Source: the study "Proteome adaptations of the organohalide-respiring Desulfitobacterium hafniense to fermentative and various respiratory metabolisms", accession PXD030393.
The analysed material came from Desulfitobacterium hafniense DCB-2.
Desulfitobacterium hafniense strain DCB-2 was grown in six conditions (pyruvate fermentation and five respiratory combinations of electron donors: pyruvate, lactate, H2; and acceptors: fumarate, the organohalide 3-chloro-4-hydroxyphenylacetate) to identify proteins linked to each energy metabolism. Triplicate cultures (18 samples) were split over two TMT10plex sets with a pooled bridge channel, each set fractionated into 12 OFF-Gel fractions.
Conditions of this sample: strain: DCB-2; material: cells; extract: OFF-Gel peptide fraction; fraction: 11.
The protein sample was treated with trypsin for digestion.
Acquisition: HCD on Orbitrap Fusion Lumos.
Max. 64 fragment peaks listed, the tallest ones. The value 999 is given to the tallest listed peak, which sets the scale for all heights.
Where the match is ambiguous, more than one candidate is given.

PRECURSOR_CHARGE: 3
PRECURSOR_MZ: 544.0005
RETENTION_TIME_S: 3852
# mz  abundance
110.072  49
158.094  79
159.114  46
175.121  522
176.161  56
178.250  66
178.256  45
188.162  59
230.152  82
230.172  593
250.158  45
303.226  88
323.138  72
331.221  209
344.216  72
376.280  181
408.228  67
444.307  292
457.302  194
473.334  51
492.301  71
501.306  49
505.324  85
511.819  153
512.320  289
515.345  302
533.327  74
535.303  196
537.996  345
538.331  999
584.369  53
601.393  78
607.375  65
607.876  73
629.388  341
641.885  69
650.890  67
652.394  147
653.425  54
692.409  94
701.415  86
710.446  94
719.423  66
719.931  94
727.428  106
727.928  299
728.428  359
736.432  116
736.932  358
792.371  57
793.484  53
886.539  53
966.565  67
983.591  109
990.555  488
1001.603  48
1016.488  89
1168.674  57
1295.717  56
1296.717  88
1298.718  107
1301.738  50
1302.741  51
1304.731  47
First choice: (+229.16)-TLANP(+15.99)NK(+229.16)LER (prob. 70%)
Precursor neutral mass: 1628.980 Da
Peak annotations: y1 = 175.121 | y6 = 1001.603 | y6++ = 501.306 | b1 = 331.221 | b2 = 444.307 | b3 = 515.345 | b4 = 629.388 | b7++ = 607.375 | y1-NH3 = 158.094 | y6-H2O = 983.591 | y6-H2O++ = 492.301 | y8-H2O = 1168.674 | b9-NH3++ = 719.931 | a1 = 303.226 | a4 = 601.393 | precursor-H2O+++ = 537.996 | whole tag = 230.172 | b7++ isotope = 607.876